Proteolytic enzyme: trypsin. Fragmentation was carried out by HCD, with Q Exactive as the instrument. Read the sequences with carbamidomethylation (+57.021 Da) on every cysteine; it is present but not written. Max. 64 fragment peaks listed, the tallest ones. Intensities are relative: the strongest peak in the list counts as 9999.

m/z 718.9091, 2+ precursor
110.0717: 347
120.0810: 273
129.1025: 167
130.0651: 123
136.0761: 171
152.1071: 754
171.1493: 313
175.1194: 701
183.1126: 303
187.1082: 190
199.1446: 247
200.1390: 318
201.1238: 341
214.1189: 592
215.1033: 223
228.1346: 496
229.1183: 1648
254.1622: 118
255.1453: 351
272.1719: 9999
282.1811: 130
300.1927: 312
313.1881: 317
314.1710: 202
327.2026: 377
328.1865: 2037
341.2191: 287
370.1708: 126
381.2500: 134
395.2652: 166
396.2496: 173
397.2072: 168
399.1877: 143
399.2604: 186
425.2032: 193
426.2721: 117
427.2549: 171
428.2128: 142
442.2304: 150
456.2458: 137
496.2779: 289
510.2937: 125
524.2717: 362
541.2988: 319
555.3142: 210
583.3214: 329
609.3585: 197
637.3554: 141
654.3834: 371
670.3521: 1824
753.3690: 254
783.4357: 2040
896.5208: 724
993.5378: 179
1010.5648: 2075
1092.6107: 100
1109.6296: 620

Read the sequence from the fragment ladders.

Precursor (2+) at m/z 718.9091: neutral mass 1435.804 Da.

y ions, from the C-terminus, starting at water plus a proton (19.018):
y1 175.1194: +156.1016 = R
y2 272.1719: +97.0525 = P
y 583.3214: +311.1495 = a gap (residues unknown)
y 670.3521: +87.0307 = S
y 783.4357: +113.0836 = L/I
y 896.5208: +113.0851 = L/I
y 1010.5648: +114.0440 = N
y 1109.6296: +99.0648 = V
Spacing between the final y ion and MH+: 327.18 = a gap (residues unknown)

b series, reading in from the N-terminus, initial value a proton (1.007):
b2 229.1183: +228.1110 = a gap (could be D + L/I, or E + V, or M + P, in either order)
b3 328.1865: +99.0682 = V
b4 427.2549: +99.0684 = V
b5 541.2988: +114.0439 = N
b6 654.3834: +113.0846 = L/I

These singly charged ions give only part of the sequence: [228.1110]VVNLLS[311.1495]PR. L is written for L/I.

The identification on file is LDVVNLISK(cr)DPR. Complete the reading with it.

The gap of 228.1110 is LD, calculated 228.111.
The gap of 311.1495 is K(cr)D, calculated 311.148.
The whole peptide comes to 1435.803 Da, against 1435.804 measured.

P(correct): 0.99
Explained peaks: 171.1493 (internal-VV-CO), 175.1194 (y1), 187.1082 (internal-DV-CO), 199.1446 (internal-VV), 200.1390 (internal-NL-CO), 201.1238 (a2), 214.1189 (internal-VN), 215.1033 (internal-DV), 228.1346 (internal-NL), 229.1183 (b2), 254.1622 (y2-H2O), 255.1453 (y2-NH3), 272.1719 (y2), 300.1927 (a3), 313.1881 (internal-VVN), 314.1710 (internal-DVV), 327.2026 (internal-VNL), 328.1865 (b3), 341.2191 (internal-NLI), 370.1708 (y3-NH3), 399.1877 (internal-SK(cr)D), 399.2604 (a4), 426.2721 (internal-VVNL), 427.2549 (b4), 428.2128 (internal-DVVN), 524.2717 (b5-NH3), 541.2988 (b5), 555.3142 (y9 2+), 583.3214 (y4), 637.3554 (b6-NH3), 654.3834 (b6), 670.3521 (y5), 783.4357 (y6), 896.5208 (y7), 993.5378 (y8-NH3), 1010.5648 (y8), 1092.6107 (y9-NH3), 1109.6296 (y9)